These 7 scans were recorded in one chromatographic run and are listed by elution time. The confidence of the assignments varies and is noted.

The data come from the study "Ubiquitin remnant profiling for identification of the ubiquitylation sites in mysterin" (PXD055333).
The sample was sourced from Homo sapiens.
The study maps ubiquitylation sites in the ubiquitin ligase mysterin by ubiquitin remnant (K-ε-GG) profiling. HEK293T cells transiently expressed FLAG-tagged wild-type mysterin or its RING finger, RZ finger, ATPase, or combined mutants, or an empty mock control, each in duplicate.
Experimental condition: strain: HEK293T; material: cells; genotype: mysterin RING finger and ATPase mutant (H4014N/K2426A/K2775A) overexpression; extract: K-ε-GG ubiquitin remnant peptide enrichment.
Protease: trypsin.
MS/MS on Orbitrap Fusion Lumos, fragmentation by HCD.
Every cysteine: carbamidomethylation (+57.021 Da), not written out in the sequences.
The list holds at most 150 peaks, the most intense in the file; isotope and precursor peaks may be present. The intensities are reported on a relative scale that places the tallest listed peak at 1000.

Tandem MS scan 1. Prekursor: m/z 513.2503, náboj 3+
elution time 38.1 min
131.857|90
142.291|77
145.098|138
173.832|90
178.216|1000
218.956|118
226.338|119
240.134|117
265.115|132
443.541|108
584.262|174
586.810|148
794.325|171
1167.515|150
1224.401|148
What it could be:
- TAVVMK[GG]TCQEEK - 0.55
Fragment matches:
* 794.325 = y_6
* 1167.515 = y_8
* 584.262 = y_8^2+
* 145.098 = a_2

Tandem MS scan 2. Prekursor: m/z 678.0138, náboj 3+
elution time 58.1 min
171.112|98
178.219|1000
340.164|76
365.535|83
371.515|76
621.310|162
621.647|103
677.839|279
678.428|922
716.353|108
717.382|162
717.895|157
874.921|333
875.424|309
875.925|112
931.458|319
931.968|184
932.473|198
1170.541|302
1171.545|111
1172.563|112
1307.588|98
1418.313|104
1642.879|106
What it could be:
- AVIK[GG]AQHPDYSFGELSR - 0.90
Fragment matches:
* 1170.541 = y_10
* 1307.588 = y_11
* 874.921 = y_14^2+
* 931.458 = y_15^2+
* 621.310 = y_15^3+
* 171.112 = b_2
* 621.647 = y_15^3+ M+1
* 875.424 = y_14^2+ M+1
* 875.925 = y_14^2+ M+2
* 931.968 = y_15^2+ M+1
* 932.473 = y_15^2+ M+2
* 1171.545 = y_10 M+1

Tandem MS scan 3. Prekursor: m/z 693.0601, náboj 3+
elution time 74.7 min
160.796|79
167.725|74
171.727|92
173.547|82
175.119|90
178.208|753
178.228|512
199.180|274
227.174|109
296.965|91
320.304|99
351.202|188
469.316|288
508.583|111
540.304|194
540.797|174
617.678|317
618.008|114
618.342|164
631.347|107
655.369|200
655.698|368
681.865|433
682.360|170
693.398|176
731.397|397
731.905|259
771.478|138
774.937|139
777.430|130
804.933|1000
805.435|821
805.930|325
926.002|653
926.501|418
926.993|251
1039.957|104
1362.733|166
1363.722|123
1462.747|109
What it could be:
- LLK[GG]FVTSCSRPPLLGFK - 0.90
Fragment matches:
* 351.202 = y_3
* 771.478 = y_7
* 631.347 = y_11^2+
* 1362.733 = y_12
* 681.865 = y_12^2+
* 731.397 = y_13^2+
* 804.933 = y_14^2+
* 926.002 = y_15^2+
* 655.369 = y_16^3+
* 227.174 = b_2
* 469.316 = b_3
* 199.180 = a_2
* 655.698 = y_16^3+ M+1
* 731.905 = y_13^2+ M+1
* 805.435 = y_14^2+ M+1
* 805.930 = y_14^2+ M+2
* 926.501 = y_15^2+ M+1

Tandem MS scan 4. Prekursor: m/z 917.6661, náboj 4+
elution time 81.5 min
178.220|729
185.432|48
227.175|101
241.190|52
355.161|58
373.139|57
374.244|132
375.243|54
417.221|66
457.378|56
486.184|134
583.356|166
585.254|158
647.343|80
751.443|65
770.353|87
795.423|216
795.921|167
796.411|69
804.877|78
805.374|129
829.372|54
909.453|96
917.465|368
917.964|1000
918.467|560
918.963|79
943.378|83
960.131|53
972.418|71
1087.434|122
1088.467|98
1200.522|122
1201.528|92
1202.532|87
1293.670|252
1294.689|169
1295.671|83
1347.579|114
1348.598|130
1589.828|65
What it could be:
- [Acetyl]-AEQDVENDLLDYDEEEEPQAPQESTPAPPK[GG]K - 0.55
- [Acetyl]-AEQDVENDLLDYDEEEEPQAPQESTPAPPKK[GG] - 0.05
These differ only in where the modification sits.
Fragment matches for the leading candidate:
* 583.356 = y_4
* 751.443 = y_6
* 1293.670 = y_11
* 647.343 = y_11^2+
* 1589.828 = y_14
* 795.423 = y_14^2+
* 486.184 = b_4
* 585.254 = b_5
* 943.378 = b_8
* 355.161 = internal-EPQ
* 795.921 = y_14^2+ M+1
Likely co-fragmented peptide: ILFIFIDSDHTDNQR [z=2] - b_2 227.175, b_3 374.244, y_3 417.221, y_6 770.353, y_8 972.418, y_9 1087.434, y_10 1200.522

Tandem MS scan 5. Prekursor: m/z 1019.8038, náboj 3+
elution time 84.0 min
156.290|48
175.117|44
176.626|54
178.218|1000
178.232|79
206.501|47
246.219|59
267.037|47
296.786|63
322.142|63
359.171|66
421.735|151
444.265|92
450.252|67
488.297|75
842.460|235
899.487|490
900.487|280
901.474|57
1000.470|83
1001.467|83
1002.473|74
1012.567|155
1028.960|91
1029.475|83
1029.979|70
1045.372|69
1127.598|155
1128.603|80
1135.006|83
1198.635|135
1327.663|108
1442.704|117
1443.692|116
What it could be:
- MGIGLGSENAAGPCNWDEADIGPWAK[GG]AR - 0.90
Fragment matches:
* 175.117 = y_1
* 488.297 = y_3
* 842.460 = y_6
* 421.735 = y_6^2+
* 899.487 = y_7
* 450.252 = y_7^2+
* 1012.567 = y_8
* 1127.598 = y_9
* 1198.635 = y_10
* 1327.663 = y_11
* 1442.704 = y_12
* 1000.470 = y_16^2+
* 1028.960 = y_17^2+
* 359.171 = b_4
* 900.487 = y_7 M+1
* 1128.603 = y_9 M+1

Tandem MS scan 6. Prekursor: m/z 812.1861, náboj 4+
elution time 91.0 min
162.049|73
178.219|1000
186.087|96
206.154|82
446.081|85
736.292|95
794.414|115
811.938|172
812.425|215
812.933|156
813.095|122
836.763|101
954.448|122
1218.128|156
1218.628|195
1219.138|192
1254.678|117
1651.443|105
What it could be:
- LLQSIGQAPESISEK[GG]ELKLLCSNSAFLR - 0.35
- LLQSIGQAPESISEKELK[GG]LLCSNSAFLR - 0.25
These differ only in where the modification sits.
Fragment matches for the leading candidate:
* 794.414 = y_7
* 954.448 = y_8
* 1218.128 = y_20^2+
* 1218.628 = y_20^2+ M+1
* 1219.138 = y_20^2+ M+2

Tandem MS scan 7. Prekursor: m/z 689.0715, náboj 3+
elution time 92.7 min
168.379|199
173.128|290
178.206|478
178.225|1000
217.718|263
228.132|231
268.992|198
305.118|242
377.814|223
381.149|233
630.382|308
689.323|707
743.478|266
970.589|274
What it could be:
- VQGTPVASK[GG]LQVLVGDVLK - 0.60
Fragment matches:
* 630.382 = y_6
* 743.478 = y_7
* 970.589 = y_9
* 228.132 = b_2